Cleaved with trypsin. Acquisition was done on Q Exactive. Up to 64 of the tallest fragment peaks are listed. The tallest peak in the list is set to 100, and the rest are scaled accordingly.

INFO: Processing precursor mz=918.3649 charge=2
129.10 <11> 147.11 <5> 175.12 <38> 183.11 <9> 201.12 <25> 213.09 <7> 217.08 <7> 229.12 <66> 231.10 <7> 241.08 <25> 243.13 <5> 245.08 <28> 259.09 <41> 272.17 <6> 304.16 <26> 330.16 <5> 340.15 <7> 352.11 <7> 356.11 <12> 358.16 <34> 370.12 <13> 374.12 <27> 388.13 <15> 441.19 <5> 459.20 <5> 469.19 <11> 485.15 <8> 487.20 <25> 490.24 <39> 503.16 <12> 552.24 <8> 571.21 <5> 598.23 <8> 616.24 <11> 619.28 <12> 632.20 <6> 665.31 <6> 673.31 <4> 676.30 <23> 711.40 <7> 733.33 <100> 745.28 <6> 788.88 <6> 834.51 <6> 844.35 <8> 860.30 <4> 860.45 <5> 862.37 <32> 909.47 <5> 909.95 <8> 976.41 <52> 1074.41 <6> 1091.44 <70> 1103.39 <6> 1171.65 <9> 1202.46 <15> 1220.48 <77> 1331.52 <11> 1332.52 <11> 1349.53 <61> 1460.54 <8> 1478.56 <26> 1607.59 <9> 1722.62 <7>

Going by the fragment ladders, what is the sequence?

The 2+ precursor at m/z 918.3649 corresponds to a neutral mass of 1834.715 Da.

y series (read from the C-terminus; start 19.018, water plus a proton):
y1 175.12: +156.10 = R
y2 304.16: +129.04 = E
y3 490.24: +186.08 = W
y4 619.28: +129.04 = E
y5 676.30: +57.02 = G
y6 733.33: +57.03 = G
y7 862.37: +129.04 = E
y8 976.41: +114.04 = N
y9 1091.44: +115.03 = D
y10 1220.48: +129.04 = E
y11 1349.53: +129.05 = E
y12 1478.56: +129.03 = E
y14 1722.62: +244.06 = a gap (could be D + E, in either order)
From the last y ion up to MH+: 113.10 = L/I

We read the b series from the N-terminus, starting from a proton (1.007):
b2 229.12: +228.11 = a gap (could be D + L/I, or E + V, or M + P, in either order)
b3 358.16: +129.04 = E
b4 487.20: +129.04 = E
b5 616.24: +129.04 = E
b6 745.28: +129.04 = E
b? 1103.39: +358.11 = an unresolved gap

b 229.12 plus y 1722.62 differs from the neutral mass plus two protons by 115.01 = D

Sequence matched: LDEEEEDNEGGEWER (theoretical mass 1834.713 Da). Caveat: nothing in these steps tells L from I.

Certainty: 99%
Peaks accounted for: 733.33 y(6), 1220.48 y(10), 1091.44 y(9), 229.12 b(2), 1349.53 y(11), 976.41 y(8), 259.09 int. EE, 490.24 y(3), 175.12 y(1), 358.16 b(3), 862.37 y(7), 245.08 int. DE, 374.12 int. DEE, 304.16 y(2), 1478.56 y(12), 201.12 a(2), 487.20 b(4), 241.08 int. EE-H2O, 676.30 y(5), 388.13 int. EEE, 1202.46 y(10)-H2O, 370.12 int. EEE-H2O, 503.16 int. DEEE, 619.28 y(4), 356.11 int. DEE-H2O, 1332.52 y(11)-H2O M+1, 469.19 b(4)-H2O, 616.24 b(5), 1331.52 y(11)-H2O, 1460.54 y(12)-H2O, 598.23 b(5)-H2O, 844.35 y(7)-H2O, 217.08 int. DE-CO, 231.10 int. EE-CO, 1722.62 y(14), 340.15 b(3)-H2O, 1103.39 b(9), 1074.41 y(9)-NH3, 745.28 b(6), 330.16 a(3), 459.20 a(4)